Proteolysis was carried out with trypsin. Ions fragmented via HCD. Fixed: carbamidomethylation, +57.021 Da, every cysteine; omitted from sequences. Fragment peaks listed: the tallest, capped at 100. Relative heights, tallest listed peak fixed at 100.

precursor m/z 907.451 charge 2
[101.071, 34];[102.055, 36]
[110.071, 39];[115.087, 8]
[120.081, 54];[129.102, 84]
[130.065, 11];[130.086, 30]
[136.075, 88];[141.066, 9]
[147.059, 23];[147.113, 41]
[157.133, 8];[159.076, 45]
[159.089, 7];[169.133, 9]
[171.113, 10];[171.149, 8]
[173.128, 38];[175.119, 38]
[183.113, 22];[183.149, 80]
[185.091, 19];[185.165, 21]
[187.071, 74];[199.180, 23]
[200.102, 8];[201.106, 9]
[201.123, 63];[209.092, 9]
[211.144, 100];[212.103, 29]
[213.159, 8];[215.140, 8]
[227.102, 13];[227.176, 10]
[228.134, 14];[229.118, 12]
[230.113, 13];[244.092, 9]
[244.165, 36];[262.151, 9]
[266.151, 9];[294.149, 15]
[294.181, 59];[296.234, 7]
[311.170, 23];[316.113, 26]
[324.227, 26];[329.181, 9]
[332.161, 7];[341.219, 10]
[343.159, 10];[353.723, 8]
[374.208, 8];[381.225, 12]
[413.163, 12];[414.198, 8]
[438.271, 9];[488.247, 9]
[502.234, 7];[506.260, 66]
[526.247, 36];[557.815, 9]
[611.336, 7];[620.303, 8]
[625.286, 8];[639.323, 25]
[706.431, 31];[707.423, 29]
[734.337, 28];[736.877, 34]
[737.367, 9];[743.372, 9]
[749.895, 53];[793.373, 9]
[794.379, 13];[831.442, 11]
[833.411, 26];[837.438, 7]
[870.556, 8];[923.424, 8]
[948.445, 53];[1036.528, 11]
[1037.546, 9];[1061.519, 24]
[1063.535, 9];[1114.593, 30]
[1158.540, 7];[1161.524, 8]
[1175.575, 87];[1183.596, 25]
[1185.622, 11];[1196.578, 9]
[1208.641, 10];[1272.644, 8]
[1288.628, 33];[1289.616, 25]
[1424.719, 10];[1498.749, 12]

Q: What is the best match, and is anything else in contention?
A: N[+0.9840]AEPLINLDVNNPDFK
Probability: 99%
Other possibilities: none

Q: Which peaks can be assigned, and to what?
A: 102.055 imm. E | 120.081 imm. F | 129.102 y_1-H2O | 130.086 y_1-NH3 | 147.113 y_1 | 159.076 a_2 | 187.071 b_2 | 294.181 y_2 | 316.113 b_3 | 324.227 PLI internal | 341.219 LIN internal | 343.159 NLD internal | 413.163 b_4 | 438.271 PLIN internal | 488.247 y_4-H2O | 506.260 y_4 | 526.247 b_5 | 611.336 a_6 | 620.303 y_5 | 639.323 b_6 | 734.337 y_6 | 749.895 y_13^2 | 833.411 y_7 | 948.445 y_8 | 1061.519 y_9 | 1063.535 b_10-NH3 | 1158.540 y_10-NH3 | 1175.575 y_10 | 1288.628 y_11

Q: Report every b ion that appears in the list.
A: b2, b3, b4, b5 and b6.

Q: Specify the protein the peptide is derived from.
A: RNA transcription, translation and transport factor protein (RTRAF, Q9Y224), residues 116 to 131.

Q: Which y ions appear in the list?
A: y1, y2, y4, y5, y6, y7, y8, y9, y10, y11 and y13.

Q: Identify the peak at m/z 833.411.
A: What appears at m/z 833.411 is y_7, namely the last 7 residues (VNNPDFK), charge 1+.